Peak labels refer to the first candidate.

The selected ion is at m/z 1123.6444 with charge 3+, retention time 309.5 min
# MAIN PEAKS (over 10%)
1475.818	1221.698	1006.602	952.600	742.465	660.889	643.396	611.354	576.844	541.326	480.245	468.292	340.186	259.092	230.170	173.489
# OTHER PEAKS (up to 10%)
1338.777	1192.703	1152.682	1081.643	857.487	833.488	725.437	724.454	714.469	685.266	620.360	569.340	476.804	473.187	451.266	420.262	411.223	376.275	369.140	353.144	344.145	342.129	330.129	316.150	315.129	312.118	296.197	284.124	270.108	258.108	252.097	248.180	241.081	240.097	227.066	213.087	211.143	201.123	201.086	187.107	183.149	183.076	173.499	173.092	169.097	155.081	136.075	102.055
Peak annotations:
m/z 468.29: y4
m/z 569.34: y5 +T
m/z 1006.60: y10
m/z 1192.70: y12 +SV
m/z 1475.82: y15 +PAD
m/z 643.40: b5
m/z 742.47: b6 +V
m/z 952.60: b8 +PL
m/z 1081.64: b9 +E
m/z 1152.68: b10 +A
m/z 1338.78: b12 +SV
m/z 451.27: y4-NH3
m/z 724.45: b6-H2O
m/z 1221.70: b11-H2O
m/z 714.47: a6
m/z 284.12: internal PAD
m/z 340.19: internal PLE
m/z 411.22: internal PLEA
m/z 102.06: imm(E)
m/z 230.17: whole tag
Leading candidate: (tmt)-IVGGSVPLEASVLVTIEPADSVPALGVTPPVR, probability 90%
Calculated mass: 3367.9169 Da
Mass error: -1.7 ppm
Cleavages seen: 11 of 31
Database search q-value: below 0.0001
Observed mass: 3367.911 Da
Residues whose order the peaks leave open: I1-S5, P7-L8, S11-V12, L13-E17, P18-D20, S21-V22, P23-V27, P29-R32

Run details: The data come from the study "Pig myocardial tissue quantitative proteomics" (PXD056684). This one is from Sus scrofa domesticus. Protein digestion was performed with trypsin. Instrument: Orbitrap Fusion; fragmentation: HCD.